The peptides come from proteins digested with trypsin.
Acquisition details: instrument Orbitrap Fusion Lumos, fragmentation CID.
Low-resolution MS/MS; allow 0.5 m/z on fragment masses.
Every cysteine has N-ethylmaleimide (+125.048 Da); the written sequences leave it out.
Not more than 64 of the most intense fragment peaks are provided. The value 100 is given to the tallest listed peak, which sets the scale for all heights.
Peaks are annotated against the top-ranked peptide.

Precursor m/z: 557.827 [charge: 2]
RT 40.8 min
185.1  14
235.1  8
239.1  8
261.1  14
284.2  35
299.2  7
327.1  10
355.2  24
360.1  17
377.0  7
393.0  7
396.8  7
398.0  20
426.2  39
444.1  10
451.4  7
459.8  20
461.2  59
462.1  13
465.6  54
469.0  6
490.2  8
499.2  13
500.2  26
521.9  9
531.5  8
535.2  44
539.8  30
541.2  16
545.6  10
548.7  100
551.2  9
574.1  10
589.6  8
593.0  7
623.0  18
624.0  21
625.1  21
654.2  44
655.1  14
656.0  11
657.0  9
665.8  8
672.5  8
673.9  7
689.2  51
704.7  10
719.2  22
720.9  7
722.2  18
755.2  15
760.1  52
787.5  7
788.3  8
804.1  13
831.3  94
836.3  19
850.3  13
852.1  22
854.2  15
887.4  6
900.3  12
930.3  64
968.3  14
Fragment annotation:
precursor-18(2+)	548.7
y8	831.3
y9	930.3
y4	461.2
y9(2+)	465.6
y7	760.1
y6	689.2
b7	654.2
b5	426.2
b3	284.2
b4	355.2
b9-18	836.3
y3	360.1
b6	541.2
b9	854.2
b8	755.2
b2	185.1
b10	968.3
b7+i	655.1
y2	261.1
y4+i	462.1
y5	574.1
y4-17	444.1
a4	327.1
Candidate: ALVAADITVNK (0.99)
Modified residues: none
Molecular formula: C49H87N13O16
Calculated mass: 1113.6394 Da
Share of listed intensity explained: 61%
Cleavages seen: 9 of 10
Neutral mass: 1113.639 Da
Order taken from the database: A1-L2